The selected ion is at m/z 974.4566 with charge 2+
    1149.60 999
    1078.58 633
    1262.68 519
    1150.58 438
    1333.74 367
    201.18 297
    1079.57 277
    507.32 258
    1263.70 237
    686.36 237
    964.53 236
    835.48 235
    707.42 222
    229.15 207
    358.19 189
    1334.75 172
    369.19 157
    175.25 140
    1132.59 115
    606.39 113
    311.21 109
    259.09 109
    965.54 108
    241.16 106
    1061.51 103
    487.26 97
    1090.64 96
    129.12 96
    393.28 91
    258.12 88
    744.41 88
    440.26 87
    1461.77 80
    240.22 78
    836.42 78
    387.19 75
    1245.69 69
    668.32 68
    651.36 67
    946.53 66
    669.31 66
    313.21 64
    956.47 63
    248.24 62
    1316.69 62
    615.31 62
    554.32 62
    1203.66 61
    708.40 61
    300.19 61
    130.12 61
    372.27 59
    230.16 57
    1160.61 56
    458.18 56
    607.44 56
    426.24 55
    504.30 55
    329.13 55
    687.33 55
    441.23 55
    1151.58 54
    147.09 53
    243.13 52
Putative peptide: DLEEQALANEQTVNSMR
Conf.: high
Elemental formula: C78H130N24O32S
Share of listed intensity explained: 75%
Backbone bonds with an ion: 14 of 16
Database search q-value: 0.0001
Neutral mass: 1946.899 Da
Stretches of unproven order: D1-L2, S15-M16
Peak assignments:
    1149.60 999 [y10]
    1078.58 633 [y9]
    1262.68 519 [y11]
    1150.58 438 [y10 M+1]
    1333.74 367 [y12]
    201.18 297 [a2]
    1079.57 277 [y9 M+1]
    507.32 258 [y4]
    1263.70 237 [y11 M+1]
    686.36 237 [b6]
    964.53 236 [y8]
    835.48 235 [y7]
    707.42 222 [y6]
    229.15 207 [b2]
    358.19 189 [b3]
    1334.75 172 [y12 M+1]
    369.19 157 [unassigned]
    175.25 140 [y1]
    1132.59 115 [y10-NH3]
    606.39 113 [y5]
    311.21 109 [unassigned]
    259.09 109 [unassigned]
    965.54 108 [unassigned]
    241.16 106 [unassigned]
    1061.51 103 [y9-NH3]
    487.26 97 [b4]
    1090.64 96 [unassigned]
    129.12 96 [unassigned]
    393.28 91 [y3]
    258.12 88 [unassigned]
    744.41 88 [unassigned]
    440.26 87 [unassigned]
    1461.77 80 [y13]
    240.22 78 [unassigned]
    836.42 78 [y7 M+1]
    387.19 75 [unassigned]
    1245.69 69 [y11-NH3]
    668.32 68 [b6-H2O]
    651.36 67 [unassigned]
    946.53 66 [y8-H2O]
    669.31 66 [unassigned]
    313.21 64 [unassigned]
    956.47 63 [a9]
    248.24 62 [unassigned]
    1316.69 62 [y12-NH3]
    615.31 62 [b5]
    554.32 62 [unassigned]
    1203.66 61 [unassigned]
    708.40 61 [y6 M+1]
    300.19 61 [unassigned]
    130.12 61 [unassigned]
    372.27 59 [unassigned]
    230.16 57 [unassigned]
    1160.61 56 [unassigned]
    458.18 56 [unassigned]
    607.44 56 [y5 M+1]
    426.24 55 [unassigned]
    504.30 55 [unassigned]
    329.13 55 [unassigned]
    687.33 55 [b6 M+1]
    441.23 55 [unassigned]
    1151.58 54 [unassigned]
    147.09 53 [unassigned]
    243.13 52 [unassigned]

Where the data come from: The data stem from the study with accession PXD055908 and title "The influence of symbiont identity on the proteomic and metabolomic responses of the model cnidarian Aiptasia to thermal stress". Species: Exaiptasia diaphana. Cleavage enzyme: trypsin. MS instrument: Orbitrap Fusion Lumos | fragmentation: HCD. The fragment scans are low resolution (about ±0.5 m/z).